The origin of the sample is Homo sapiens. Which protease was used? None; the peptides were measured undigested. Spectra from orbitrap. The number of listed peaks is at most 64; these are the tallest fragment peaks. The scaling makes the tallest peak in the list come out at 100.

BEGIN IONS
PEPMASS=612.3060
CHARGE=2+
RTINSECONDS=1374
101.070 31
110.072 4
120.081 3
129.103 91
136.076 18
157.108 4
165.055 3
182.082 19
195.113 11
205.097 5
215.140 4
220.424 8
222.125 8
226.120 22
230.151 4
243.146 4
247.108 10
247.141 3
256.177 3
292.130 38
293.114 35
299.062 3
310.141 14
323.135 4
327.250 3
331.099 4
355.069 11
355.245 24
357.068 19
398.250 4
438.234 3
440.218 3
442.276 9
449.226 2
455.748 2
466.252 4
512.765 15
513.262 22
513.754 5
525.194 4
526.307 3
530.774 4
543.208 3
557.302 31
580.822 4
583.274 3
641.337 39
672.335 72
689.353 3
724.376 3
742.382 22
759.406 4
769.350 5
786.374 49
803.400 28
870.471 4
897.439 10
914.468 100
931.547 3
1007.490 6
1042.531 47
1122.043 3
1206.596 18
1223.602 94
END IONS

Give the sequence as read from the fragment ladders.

The precursor m/z of 612.3060 at charge 2+ translates to a neutral mass of 1222.597 Da.

y series, C-terminal end first, starting from the mass of water plus a proton (19.018):
y1 182.082: +163.064 = Y
y2 310.141: +128.059 = Q
y3 438.234: +128.093 = K
From the last y ion to the whole peptide (MH+): 785.37 = a stretch of undetermined residues

Reading the b ions from the N-terminus, with a proton (1.007) as the start:
b2 256.177: +255.170 = a gap (could be R + V, in either order)
b3 355.245: +99.068 = V
b4 442.276: +87.031 = S
b5 557.302: +115.026 = D
b6 672.335: +115.033 = D
b7 786.374: +114.039 = N
b8 914.468: +128.094 = K
b9 1042.531: +128.063 = Q
Remainder from the last b ion to MH+ minus water: 163.06 = Y

These steps get as far as [gap 255.170]VSDDNKQY, leaving the gaps open.

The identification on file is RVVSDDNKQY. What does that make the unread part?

- RV: calculated 255.170, observed 255.170
Peptide mass: 1222.594 Da (calculated).

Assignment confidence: firm, 99%
Fragment assignments:
182.082	y1 +Y
310.141	y2 +Q
438.234	y3 +K
256.177	b2 +RV
355.245	b3 +V
442.276	b4 +S
557.302	b5 +D
672.335	b6 +D
786.374	b7 +N
914.468	b8 +K
1042.531	b9 +Q
292.130	y2-H2O
293.114	y2-NH3
769.350	b7-NH3
897.439	b8-NH3
449.226	b8-NH3++
512.765	b9-H2O++
513.262	b9-NH3++
327.250	a3
1223.602	parent
243.146	internal NK
101.070	imm Q
136.076	imm Y